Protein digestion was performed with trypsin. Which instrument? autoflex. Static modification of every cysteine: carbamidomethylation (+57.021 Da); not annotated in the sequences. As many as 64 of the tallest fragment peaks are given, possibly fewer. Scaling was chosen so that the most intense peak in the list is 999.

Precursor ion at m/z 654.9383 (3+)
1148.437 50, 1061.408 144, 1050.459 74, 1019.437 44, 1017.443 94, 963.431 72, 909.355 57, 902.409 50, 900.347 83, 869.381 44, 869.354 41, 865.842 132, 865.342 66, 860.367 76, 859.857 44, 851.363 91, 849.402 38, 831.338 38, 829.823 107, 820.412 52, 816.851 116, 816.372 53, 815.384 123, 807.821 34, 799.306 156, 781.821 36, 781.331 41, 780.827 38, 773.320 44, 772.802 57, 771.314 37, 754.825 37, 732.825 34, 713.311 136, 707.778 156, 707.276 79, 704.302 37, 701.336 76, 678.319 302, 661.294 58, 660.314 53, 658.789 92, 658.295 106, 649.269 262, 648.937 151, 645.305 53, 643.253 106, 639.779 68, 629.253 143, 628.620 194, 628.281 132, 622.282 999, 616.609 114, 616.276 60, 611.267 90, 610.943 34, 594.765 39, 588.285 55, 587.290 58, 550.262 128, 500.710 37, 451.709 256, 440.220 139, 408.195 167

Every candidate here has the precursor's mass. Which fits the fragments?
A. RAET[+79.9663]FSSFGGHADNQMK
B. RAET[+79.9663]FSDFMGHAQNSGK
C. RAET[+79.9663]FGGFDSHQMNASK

Pick C, RAET[+79.9663]FGGFDSHQMNASK. Totals of matched b and y ions: 3 for A, 2 for B and 18 for C.

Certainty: 0.99
Peak identities: [(408.195, "y7 2+"), (440.220, "b4-H3PO4"), (451.709, "y8 2+"), (500.710, "y9-NH3 2+"), (550.262, "y5"), (587.290, "b5-H3PO4"), (611.267, "y11 2+"), (622.282, "precursor-H3PO4 3+"), (639.779, "y12 2+"), (643.253, "b11 2+"), (648.937, "precursor-H2O 3+"), (649.269, "precursor-NH3 3+"), (658.295, "b12-H3PO4 2+"), (660.314, "y6-H2O"), (661.294, "y6-NH3"), (678.319, "y6"), (701.336, "b7-H3PO4"), (704.302, "y13-H2O 2+"), (707.276, "b12 2+"), (713.311, "y13 2+"), (754.825, "y14-H3PO4 2+"), (771.314, "a7"), (772.802, "b13 2+"), (780.827, "b14-H3PO4 2+"), (781.331, "b14-H3PO4 2+ isotope"), (799.306, "b7"), (815.384, "y7"), (829.823, "b14 2+"), (859.857, "b16-H3PO4 2+"), (865.342, "b15 2+"), (865.842, "b15 2+ isotope"), (900.347, "b16-NH3 2+"), (902.409, "y8"), (963.431, "b9-H3PO4"), (1017.443, "y9"), (1050.459, "b10-H3PO4"), (1061.408, "b9"), (1148.437, "b10")]